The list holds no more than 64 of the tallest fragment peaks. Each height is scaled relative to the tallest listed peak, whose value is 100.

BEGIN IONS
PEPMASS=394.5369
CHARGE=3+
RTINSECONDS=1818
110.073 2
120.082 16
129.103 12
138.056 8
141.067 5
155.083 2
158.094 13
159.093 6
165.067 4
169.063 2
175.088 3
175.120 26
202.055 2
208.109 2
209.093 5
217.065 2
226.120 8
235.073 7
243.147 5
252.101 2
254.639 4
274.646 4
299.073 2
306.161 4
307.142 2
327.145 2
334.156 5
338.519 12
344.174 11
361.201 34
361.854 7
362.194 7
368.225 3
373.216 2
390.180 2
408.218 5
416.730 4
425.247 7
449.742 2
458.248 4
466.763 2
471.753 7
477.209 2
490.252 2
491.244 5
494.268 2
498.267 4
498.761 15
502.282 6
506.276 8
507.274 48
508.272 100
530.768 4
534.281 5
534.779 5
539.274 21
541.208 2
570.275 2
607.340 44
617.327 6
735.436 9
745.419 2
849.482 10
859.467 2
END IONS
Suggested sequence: NAM(ox)NKVFWR
Chance of being right: 0.99
Molecular formula: C53H80N16O13S | Theoretical neutral mass: 1180.5811 Da | Mass error: +6.5 ppm | Matched intensity: 61% | Bond coverage: 8 of 8 | Protein's organism: Homo sapiens | Neutral mass: 1180.589 Da | Order not fixed by the main ion series: none
Ion assignments: 120.082 imm(F), 158.094 a2+, 159.093 imm(W), 169.063 b2-NH3+, 175.120 y1+, 243.147 int(NK), 254.639 y3++, 306.161 int(FW-CO), 334.156 int(FW), 344.174 y2-NH3+, 361.201 y2+, 368.225 y5++, 416.730 y6-NH3++, 425.247 y6++, 466.763 y7-CH4SO++, 490.252 y7-NH3++, 491.244 y3-NH3+, 498.761 y7++, 502.282 y8-CH4SO++, 508.272 y3+, 534.281 y8++, 534.779 y8++ isotope, 607.340 y4+, 735.436 y5+, 849.482 y6+

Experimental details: The sample analysed here came from Homo sapiens. The digest was prepared with trypsin. The spectra were recorded with HCD fragmentation.